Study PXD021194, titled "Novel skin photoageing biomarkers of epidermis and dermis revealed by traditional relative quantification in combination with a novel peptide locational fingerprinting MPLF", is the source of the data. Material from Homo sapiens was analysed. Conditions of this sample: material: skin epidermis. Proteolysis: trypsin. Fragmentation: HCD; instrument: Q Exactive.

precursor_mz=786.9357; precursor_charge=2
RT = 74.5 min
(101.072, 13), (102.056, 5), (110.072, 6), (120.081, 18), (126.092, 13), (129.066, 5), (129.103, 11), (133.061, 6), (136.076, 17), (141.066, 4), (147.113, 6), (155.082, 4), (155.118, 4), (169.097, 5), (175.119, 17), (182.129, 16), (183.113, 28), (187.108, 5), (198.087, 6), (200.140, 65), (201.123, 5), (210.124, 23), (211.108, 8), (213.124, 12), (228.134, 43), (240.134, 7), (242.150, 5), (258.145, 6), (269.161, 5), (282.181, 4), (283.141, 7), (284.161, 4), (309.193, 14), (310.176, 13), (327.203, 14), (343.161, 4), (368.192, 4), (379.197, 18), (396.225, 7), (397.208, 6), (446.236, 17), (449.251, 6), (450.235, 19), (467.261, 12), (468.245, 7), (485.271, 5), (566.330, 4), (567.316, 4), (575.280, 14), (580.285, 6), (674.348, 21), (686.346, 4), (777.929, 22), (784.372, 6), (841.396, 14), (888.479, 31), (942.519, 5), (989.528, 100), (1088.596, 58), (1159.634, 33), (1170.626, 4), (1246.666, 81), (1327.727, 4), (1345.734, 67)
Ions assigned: 175.119 is y1 +R, 446.236 is y4 +AAE, 575.280 is y5 +E, 674.348 is y6 +V, 888.479 is y8 +TL, 989.528 is y9 +T, 1088.596 is y10 +V, 1159.634 is y11 +A, 1246.666 is y12 +S, 1345.734 is y13 +V, 228.134 is b2 +QV, 327.203 is b3 +V, 485.271 is b5 +SA, 1327.727 is y13-H2O, 210.124 is b2-H2O, 211.108 is b2-NH3, 309.193 is b3-H2O, 310.176 is b3-NH3, 396.225 is b4-H2O, 397.208 is b4-NH3, 467.261 is b5-H2O, 468.245 is b5-NH3, 566.330 is b6-H2O, 567.316 is b6-NH3, 101.072 is a1, 200.140 is a2, 777.929 is precursor-H2O++, 169.097 is int. VS-H2O, 183.113 is int. VT-H2O, 187.108 is int. VS, 201.123 is int. VT, 240.134 is int. VSA-H2O, 258.145 is int. VSA, 102.056 is E immonium
Shortlist:
- QVVSAVTTLVEAAER - 0.99
Modified residues: none
Elemental formula: C67H117N19O24
Calculated monoisotopic mass: 1571.8519 Da
Explained intensity: 76%